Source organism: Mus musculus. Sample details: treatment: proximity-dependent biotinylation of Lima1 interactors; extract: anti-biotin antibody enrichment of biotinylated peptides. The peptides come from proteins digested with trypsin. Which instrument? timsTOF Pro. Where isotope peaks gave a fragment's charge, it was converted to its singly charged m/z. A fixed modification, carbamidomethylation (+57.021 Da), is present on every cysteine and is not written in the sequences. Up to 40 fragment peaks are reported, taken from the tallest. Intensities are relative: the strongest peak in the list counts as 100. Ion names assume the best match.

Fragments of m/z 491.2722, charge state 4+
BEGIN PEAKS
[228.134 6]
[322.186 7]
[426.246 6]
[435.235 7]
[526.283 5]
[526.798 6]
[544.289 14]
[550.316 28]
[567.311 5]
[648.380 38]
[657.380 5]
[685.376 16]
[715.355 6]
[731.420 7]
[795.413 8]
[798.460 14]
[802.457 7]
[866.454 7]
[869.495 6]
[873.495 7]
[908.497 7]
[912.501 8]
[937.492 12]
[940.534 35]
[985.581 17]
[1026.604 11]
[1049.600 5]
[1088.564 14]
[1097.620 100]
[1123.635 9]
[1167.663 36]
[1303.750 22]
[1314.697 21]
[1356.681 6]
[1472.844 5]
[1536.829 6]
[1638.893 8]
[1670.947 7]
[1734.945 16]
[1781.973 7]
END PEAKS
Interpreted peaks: 322.186 is y2, 648.380 is y6, 795.413 is y7, 866.454 is y8, 937.492 is y9, 1536.829 is y14, 1734.945 is y16, 228.134 is b2, 912.501 is b8, 1167.663 is b11, 1314.697 is b12, 731.420 is y7-CH4SO, 802.457 is y8-CH4SO, 873.495 is y9-CH4SO, 1123.635 is y11-CH4SO, 1472.844 is y14-CH4SO, 1670.947 is y16-CH4SO, 435.235 is internal PTHV, 685.376 is internal PTHVIH
Top candidate: VQPTHVIHLAAM[+15.9949]VGGLFR
Conf.: 0.90
Modified residues: oxidation on M12; Monoisotopic mass: 1961.0669 Da; Explained intensity: 41%; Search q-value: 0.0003; Protein match: GDP-L-fucose synthase (Gfus, P23591); Organism: Mus musculus; Measured neutral mass: 1961.060 Da